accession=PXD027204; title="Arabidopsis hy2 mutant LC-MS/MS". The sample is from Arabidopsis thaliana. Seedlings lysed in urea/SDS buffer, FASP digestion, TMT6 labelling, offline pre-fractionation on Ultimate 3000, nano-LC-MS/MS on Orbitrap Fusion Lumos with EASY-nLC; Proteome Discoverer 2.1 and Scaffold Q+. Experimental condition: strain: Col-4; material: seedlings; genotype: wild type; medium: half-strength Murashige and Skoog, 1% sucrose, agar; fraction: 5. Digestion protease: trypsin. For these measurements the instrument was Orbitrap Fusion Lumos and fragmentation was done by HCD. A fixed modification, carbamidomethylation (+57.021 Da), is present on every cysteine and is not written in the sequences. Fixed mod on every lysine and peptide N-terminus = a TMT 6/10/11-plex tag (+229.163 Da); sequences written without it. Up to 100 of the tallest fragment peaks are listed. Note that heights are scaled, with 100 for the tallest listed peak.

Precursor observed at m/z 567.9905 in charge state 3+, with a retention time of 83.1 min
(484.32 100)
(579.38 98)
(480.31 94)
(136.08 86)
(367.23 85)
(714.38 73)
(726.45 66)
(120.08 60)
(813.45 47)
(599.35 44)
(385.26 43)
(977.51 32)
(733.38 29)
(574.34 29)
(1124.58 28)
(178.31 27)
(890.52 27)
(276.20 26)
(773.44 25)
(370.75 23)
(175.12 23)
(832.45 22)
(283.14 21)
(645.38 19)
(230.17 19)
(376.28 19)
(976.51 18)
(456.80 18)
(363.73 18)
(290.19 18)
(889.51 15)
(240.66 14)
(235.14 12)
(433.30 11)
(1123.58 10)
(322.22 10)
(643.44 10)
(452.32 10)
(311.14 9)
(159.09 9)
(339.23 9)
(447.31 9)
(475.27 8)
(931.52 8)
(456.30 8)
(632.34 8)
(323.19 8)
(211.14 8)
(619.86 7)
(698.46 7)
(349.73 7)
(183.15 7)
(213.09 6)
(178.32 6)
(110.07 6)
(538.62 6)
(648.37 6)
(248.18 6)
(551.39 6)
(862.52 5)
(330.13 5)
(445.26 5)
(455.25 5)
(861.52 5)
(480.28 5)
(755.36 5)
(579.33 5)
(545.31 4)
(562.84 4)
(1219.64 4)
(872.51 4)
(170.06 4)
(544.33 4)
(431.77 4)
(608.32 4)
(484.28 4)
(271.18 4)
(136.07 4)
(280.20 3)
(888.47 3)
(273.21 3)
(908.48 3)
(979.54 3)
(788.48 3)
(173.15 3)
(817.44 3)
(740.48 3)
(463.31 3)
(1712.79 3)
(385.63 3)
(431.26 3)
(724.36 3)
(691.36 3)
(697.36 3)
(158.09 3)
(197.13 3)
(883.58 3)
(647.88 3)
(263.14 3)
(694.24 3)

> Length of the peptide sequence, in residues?
12 residues long.

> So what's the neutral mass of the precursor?
A neutral mass of 1700.950 Da follows from (m/z − 1.00728) × 3.

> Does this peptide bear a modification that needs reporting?
None.

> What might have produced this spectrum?
HIVFYVDDVPIR [99%]

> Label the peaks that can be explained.
| m/z | ion |
|---|---|
| 110.07 | imm(H) |
| 120.08 | imm(F) |
| 136.08 | imm(Y) |
| 158.09 | y1-NH3 |
| 175.12 | y1 |
| 183.15 | PI-CO internal |
| 197.13 | VP internal |
| 211.14 | PI internal |
| 230.17 | cleaved tag |
| 235.14 | YV-CO internal |
| 240.66 | b2^2 |
| 263.14 | YV internal |
| 271.18 | y2-NH3 |
| 283.14 | FY-CO internal |
| 290.19 | b3^2 |
| 311.14 | FY internal |
| 330.13 | VDD internal |
| 339.23 | a1 |
| 363.73 | b4^2 |
| 367.23 | b1 |
| 385.26 | y3 |
| 445.26 | b5^2 |
| 452.32 | a2 |
| 480.31 | b2 |
| 484.32 | y4 |
| 551.39 | a3 |
| 579.38 | b3 |
| 599.35 | y5 |
| 698.46 | a4 |
| 714.38 | y6 |
| 726.45 | b4 |
| 813.45 | y7 |
| 861.52 | a5 |
| 862.52 | a5 isotope |
| 889.51 | b5 |
| 976.51 | y8 |
| 1123.58 | y9 |
Probable co-eluting peptide: ASSVAQVVTSLQER [z=3] - b3 475.27, y4 545.31, b4 574.34, y5 632.34, b5 645.38, y6 733.38, b6 773.44, y7 832.45, b7 872.51, y8 931.52